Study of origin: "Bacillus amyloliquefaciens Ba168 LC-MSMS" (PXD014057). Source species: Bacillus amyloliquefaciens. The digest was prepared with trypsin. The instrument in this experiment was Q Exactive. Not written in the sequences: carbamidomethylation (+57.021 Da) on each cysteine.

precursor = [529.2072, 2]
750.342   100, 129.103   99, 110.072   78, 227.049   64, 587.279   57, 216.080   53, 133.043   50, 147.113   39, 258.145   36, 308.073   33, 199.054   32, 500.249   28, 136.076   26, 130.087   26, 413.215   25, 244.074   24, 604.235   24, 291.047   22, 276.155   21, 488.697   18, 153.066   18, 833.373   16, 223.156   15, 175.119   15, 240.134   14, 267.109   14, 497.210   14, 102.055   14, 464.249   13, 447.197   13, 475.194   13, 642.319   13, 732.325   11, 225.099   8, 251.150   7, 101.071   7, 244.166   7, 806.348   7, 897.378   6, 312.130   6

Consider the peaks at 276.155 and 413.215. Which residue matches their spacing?
The separation is 137.060, consistent with histidine (H) at residue mass 137.059.

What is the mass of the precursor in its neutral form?
Computed: 1056.400 Da. Method: (m/z − 1.00728) × 2.

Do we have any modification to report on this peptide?
Yes. To report: oxidation on M2.

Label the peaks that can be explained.
| m/z | ion |
|---|---|
| 750.34 | y6 |
| 129.10 | y1-H2O |
| 110.07 | Imm-H |
| 587.28 | y5 |
| 133.04 | a1 |
| 147.11 | y1 |
| 258.15 | y2-H2O |
| 308.07 | b2 |
| 500.25 | y4 |
| 136.08 | Imm-Y |
| 130.09 | y1-NH3 |
| 413.22 | y3 |
| 244.07 | b2-CH4SO |
| 276.16 | y2 |
| 267.11 | HE internal |
| 497.21 | parent-CH4SO²⁺ |
| 102.06 | Imm-E |
| 475.19 | YSSH internal |
| 732.33 | y6-H2O |
| 225.10 | SH internal |
| 897.38 | y7 |
| 312.13 | SSH internal |

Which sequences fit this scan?
CM(+15.99)YSSHEK
Assignment confidence: very strong

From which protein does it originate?
NADPH dehydrogenase (namA, A0AAP3YCL0), residues 26 to 33.

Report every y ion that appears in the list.
y1, y2, y3, y4, y5, y6 and y7.

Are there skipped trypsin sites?
None.

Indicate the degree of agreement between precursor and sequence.
The calculated m/z comes out at 529.2075, for an error of -0.6 ppm.